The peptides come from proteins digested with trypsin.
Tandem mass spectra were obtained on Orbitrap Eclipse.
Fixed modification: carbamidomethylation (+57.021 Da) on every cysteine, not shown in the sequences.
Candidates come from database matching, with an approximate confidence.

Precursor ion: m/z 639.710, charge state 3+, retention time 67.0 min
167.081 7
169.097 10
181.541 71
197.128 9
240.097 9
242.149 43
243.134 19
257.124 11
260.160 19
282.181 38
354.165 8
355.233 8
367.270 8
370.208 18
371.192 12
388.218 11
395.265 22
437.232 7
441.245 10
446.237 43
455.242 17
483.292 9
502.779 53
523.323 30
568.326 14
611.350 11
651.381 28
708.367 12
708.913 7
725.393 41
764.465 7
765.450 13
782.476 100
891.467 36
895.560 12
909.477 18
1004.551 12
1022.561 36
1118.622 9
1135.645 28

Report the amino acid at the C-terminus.
Leucine or isoleucine, symbol L/I.

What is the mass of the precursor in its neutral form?
1916.108 Da = 3 × (m/z − 1.00728).

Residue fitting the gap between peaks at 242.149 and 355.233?
Difference 113.084, in line with leucine or isoleucine (L/I) (residue mass 113.084).

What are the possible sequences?
1. QIIQQNPSLLPALLQQI	firm, 99%

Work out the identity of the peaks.
169.097 = internal-PA | 242.149 = b2 | 243.134 = y2-NH3 | 257.124 = internal-QQ | 260.160 = y2 | 282.181 = internal-LPA | 355.233 = b3 | 370.208 = y3-H2O | 371.192 = y3-NH3 | 388.218 = y3 | 395.265 = internal-LLPA | 483.292 = b4 | 523.323 = internal-PALLQ | 611.350 = b5 | 651.381 = internal-PALLQQ | 708.367 = b6-NH3 | 725.393 = b6 | 765.450 = y7-NH3 | 782.476 = y7 | 891.467 = b8-H2O | 895.560 = y8 | 909.477 = b8 | 1004.551 = b9-H2O | 1022.561 = b9 | 1118.622 = b10-NH3 | 1135.645 = b10

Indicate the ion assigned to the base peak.
Identity of m/z 782.476: y7 - the last 7 residues (PALLQQI), charge 1+.

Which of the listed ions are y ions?
y2, y3, y7 and y8.

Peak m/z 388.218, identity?
You are looking at y3 at m/z 388.218, which corresponds to the last 3 residues (QQI), charge 1+.

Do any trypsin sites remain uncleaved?
Missed cleavages: none.